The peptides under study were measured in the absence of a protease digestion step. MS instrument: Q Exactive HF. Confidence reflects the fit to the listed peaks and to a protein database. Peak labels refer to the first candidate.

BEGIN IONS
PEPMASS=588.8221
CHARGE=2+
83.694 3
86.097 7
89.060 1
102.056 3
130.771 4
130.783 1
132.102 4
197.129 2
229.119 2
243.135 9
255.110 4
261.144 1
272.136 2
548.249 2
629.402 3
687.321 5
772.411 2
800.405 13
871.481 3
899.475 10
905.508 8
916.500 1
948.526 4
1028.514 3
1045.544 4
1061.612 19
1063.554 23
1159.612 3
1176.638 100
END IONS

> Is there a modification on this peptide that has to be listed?
No, none.

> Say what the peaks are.
y_1 +L 132.102 | y_2 +E 261.144 | y_5 +RLV 629.402 | y_7 +FE 905.508 | y_8 +R 1061.612 | b_2 +DR 272.136 | b_4 +FE 548.249 | b_7 +RLV 916.500 | b_8 +E 1045.544 | y_2-H2O 243.135 | b_2-NH3 255.110 | b_5-NH3 687.321 | b_6-NH3 800.405 | b_7-NH3 899.475 | b_8-NH3 1028.514 | parent 1176.638 | imm L/I 86.097 | imm E 102.056

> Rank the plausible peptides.
  DRFERLVEL: firm, 99%

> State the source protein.
Neurofibromin (NF1, P21359), residues 1203 to 1211.

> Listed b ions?
b2, b4, b7 and b8.

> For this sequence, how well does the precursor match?
Theory gives m/z 588.8222; the error is then -0.2 ppm.

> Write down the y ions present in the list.
y1, y2, y5, y7 and y8.